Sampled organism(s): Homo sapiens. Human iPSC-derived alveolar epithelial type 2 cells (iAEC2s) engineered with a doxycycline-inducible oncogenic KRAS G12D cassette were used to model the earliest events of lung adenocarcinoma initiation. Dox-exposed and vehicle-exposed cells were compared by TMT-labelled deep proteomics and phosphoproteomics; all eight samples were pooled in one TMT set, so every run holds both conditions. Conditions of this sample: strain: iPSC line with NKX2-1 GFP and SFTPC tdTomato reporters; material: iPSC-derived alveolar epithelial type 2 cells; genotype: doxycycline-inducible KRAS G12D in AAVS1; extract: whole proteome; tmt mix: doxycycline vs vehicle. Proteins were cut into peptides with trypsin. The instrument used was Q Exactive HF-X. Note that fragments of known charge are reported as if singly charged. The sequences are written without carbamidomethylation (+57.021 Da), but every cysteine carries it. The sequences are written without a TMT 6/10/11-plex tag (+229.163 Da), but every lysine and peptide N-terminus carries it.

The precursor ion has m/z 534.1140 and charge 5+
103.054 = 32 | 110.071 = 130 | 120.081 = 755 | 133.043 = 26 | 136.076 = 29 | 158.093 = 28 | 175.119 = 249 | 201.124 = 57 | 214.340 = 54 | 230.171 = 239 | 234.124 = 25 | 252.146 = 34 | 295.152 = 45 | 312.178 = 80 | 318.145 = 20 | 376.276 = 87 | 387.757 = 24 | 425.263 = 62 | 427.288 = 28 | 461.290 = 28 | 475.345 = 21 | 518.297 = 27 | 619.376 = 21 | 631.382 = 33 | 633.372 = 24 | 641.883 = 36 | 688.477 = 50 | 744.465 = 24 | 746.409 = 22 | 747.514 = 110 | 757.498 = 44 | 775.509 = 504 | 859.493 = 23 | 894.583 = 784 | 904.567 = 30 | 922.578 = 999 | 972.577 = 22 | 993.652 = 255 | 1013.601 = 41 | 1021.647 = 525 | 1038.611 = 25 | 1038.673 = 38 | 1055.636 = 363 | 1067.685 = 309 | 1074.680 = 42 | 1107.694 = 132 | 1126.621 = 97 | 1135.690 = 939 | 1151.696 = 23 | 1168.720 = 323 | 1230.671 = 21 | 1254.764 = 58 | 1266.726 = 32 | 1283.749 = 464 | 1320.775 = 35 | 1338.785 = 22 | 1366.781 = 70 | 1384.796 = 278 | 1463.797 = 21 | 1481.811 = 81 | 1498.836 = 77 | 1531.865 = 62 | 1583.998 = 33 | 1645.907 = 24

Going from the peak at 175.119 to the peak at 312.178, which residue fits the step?
Gap of 137.059 observed, consistent with residue mass 137.059 for histidine (H).

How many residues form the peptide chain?
16 residues long.

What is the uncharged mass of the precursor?
By the relation M = (m/z − 1.00728) × 5, M is 2665.534 Da.

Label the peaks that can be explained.
110.071 is imm. H; 120.081 is imm. F; 133.043 is imm. C(cam); 158.093 is y1-17; 175.119 is y1; 230.171 is whole tag; 295.152 is y2-17; 312.178 is y2; 425.263 is y3; 518.297 is int(CK); 631.382 is int(ICK); 633.372 is b7-17(2+); 641.883 is b7(2+); 688.477 is b2; 744.465 is int(ICKL); 746.409 is int(DICK); 747.514 is a3; 757.498 is b3-18; 775.509 is b3; 894.583 is a4; 904.567 is b4-18; 922.578 is b4; 993.652 is a5; 1021.647 is b5; 1038.611 is y6-17; 1055.636 is y6; 1107.694 is a6; 1135.690 is b6; 1151.696 is y7-17; 1168.720 is y7; 1266.726 is y8-17; 1283.749 is y8; 1366.781 is b8-17; 1384.796 is y9; 1481.811 is b9-17; 1498.836 is b9; 1531.865 is y10; 1645.907 is y11

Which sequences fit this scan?
KTSFVNFTDICKLLHR, probability 0.99